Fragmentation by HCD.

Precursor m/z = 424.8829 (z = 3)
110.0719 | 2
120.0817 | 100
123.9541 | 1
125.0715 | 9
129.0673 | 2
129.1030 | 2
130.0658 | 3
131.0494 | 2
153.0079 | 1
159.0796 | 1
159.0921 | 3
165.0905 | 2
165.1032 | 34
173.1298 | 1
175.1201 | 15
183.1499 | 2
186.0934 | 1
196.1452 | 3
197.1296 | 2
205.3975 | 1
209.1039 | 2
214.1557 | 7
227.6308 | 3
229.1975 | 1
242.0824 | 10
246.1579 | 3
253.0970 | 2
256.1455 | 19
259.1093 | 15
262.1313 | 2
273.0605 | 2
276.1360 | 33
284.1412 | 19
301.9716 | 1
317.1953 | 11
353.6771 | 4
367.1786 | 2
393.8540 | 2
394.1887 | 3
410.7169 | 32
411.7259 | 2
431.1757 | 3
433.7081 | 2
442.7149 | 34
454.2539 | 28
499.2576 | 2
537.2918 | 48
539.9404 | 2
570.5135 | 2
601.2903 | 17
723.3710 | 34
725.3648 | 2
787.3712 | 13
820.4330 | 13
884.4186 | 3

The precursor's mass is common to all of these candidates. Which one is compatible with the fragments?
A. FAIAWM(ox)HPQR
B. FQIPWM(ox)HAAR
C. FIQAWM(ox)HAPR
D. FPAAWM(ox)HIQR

Answer: B
Ion types: b and y; matched: 2 for A, 12 for B, 3 for C and 1 for D.

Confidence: 0.99
Annotated peaks: 110.0719 = H immonium; 120.0817 = F immonium; 159.0921 = W immonium; 175.1201 = y1; 209.1039 = internal-HA; 227.6308 = y4++; 246.1579 = y2; 256.1455 = internal-PW-CO; 259.1093 = b2-NH3; 276.1360 = b2; 284.1412 = internal-PW; 317.1953 = y3; 394.1887 = y6++; 410.7169 = y7-CH4SO++; 431.1757 = internal-PWM(ox); 442.7149 = y7++; 454.2539 = y4; 499.2576 = y8++; 537.2918 = y5-CH4SO; 601.2903 = y5; 723.3710 = y6-CH4SO; 787.3712 = y6; 884.4186 = y7